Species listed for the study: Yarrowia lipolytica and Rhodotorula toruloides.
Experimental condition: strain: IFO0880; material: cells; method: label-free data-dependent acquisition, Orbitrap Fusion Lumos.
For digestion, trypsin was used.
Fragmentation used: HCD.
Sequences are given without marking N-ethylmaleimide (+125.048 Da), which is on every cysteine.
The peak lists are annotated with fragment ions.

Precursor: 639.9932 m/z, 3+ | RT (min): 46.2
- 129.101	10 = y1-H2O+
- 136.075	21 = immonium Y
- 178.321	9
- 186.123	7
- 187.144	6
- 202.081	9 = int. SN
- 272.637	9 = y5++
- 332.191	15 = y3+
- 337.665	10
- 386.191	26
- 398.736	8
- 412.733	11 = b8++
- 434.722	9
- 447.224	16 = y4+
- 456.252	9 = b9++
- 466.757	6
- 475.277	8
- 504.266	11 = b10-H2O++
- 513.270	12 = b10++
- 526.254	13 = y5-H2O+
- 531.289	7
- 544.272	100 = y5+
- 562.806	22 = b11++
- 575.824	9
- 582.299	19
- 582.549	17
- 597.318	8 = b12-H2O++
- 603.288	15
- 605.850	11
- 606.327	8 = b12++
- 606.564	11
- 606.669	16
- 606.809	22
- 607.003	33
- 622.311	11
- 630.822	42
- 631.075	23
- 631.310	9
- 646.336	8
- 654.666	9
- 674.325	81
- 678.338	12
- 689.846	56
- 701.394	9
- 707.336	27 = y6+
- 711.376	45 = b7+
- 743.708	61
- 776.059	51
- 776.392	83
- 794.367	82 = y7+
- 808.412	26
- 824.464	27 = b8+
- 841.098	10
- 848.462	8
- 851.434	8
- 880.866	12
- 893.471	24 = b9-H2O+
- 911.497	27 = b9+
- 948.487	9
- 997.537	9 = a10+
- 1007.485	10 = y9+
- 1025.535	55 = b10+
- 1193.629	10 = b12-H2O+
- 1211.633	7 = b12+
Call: AARPISDLSNVSYPDNAK
Reliability: 0.99
Formula: C82H132N24O29
Theoretical neutral mass: 1916.9592 Da
Error: -0.7 ppm
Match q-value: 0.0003